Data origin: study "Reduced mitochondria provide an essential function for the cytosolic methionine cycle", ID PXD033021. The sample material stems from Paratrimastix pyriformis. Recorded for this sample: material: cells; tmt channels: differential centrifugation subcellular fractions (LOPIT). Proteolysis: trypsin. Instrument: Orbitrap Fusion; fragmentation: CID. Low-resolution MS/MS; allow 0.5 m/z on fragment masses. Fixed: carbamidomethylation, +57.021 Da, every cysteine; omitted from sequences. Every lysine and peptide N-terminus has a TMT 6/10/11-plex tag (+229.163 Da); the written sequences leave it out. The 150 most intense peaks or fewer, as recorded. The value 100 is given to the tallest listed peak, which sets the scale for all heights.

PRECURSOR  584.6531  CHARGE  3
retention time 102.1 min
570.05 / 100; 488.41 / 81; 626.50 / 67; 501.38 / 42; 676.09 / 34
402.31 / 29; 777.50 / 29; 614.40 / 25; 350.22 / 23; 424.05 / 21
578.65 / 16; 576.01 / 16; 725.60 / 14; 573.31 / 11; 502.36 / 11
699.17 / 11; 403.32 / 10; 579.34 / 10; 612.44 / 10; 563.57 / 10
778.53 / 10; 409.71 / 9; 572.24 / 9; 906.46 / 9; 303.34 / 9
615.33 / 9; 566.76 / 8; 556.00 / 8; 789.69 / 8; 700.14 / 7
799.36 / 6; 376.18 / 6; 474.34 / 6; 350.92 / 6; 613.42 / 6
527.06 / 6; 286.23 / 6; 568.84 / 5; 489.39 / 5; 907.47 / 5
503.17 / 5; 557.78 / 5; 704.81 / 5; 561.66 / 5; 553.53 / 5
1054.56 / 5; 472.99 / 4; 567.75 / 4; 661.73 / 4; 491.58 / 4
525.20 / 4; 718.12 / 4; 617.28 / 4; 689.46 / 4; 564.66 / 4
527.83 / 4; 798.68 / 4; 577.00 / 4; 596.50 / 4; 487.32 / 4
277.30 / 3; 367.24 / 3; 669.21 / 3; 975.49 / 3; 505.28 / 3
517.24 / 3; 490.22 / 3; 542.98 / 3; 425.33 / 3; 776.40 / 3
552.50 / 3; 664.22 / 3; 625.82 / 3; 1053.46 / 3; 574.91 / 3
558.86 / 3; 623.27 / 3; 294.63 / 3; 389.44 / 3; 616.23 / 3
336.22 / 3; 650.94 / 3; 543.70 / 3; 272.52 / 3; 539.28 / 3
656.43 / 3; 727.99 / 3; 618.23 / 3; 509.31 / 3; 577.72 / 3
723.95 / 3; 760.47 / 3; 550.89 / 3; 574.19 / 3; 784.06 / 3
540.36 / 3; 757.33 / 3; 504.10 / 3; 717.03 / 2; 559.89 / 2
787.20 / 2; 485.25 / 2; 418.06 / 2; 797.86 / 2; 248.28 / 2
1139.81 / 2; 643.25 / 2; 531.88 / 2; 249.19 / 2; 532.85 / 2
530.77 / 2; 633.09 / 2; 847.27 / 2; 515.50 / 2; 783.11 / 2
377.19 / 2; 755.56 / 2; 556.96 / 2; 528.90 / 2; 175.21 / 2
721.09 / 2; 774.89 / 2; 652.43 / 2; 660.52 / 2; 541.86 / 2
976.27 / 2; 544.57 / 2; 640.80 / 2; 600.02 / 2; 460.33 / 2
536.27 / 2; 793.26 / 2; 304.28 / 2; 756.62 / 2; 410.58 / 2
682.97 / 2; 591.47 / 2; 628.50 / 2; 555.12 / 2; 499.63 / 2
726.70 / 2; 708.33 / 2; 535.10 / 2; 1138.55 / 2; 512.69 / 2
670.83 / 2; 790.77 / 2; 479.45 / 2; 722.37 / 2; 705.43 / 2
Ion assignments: y1 (175.21) | y2 (303.34) | b4++ (350.22) | b1 (367.24) | y3 (402.31) | y3 M+1 (403.32) | b5++ or b2 (424.05) | b6++ (488.41) | y4 (501.38) | y4 M+1 (502.36) | b7++ (570.05) | prec-H2O+++ (578.65) | y5 (614.40) | y5 M+1 (615.33) | b8++ (626.50) | b9++ (676.09) | b4 (699.17) | b10++ (725.60) | y6 (777.50) | y6 M+1 (778.53) | y7 (906.46) | y7 M+1 (907.47) | b6 (975.49) | b7 (1138.55)
Assignment: HGFQFEYLVVQR
Assignment confidence: secure
Modifications: only the fixed ones | Formula: C80[13C]4H123N20[15N]O20 | Precursor error: +1.0 ppm | Protein's organism: Paratrimastix pyriformis | Residues whose order the peaks leave open: G2-Q4